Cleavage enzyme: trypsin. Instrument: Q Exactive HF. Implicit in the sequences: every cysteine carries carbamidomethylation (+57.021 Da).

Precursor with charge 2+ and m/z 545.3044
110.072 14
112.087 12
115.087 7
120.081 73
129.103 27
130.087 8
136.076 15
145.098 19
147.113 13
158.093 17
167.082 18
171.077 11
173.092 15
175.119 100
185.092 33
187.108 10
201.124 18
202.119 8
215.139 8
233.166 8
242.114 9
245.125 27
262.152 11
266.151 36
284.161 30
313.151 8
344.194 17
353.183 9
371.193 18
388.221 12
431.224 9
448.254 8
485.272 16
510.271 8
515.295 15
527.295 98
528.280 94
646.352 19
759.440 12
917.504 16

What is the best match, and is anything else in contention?
TASAITPSVSR (very likely, 90%)

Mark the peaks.
175.119 y1 | 262.152 y2 | 448.254 y4 | 646.352 y6 | 759.440 y7 | 917.504 y9 | 173.092 b2 | 158.093 y1-NH3 | 245.125 y2-NH3 | 344.194 y3-NH3 | 431.224 y4-NH3 | 527.295 y5-H2O | 528.280 y5-NH3 | 242.114 b3-H2O | 313.151 b4-H2O | 145.098 a2 | 167.082 internal PS-H2O | 185.092 internal PS | 187.108 internal SV | 215.139 internal IT | 266.151 internal PSV-H2O | 284.161 internal PSV | 371.193 internal PSVS | 112.087 imm(R-NH3)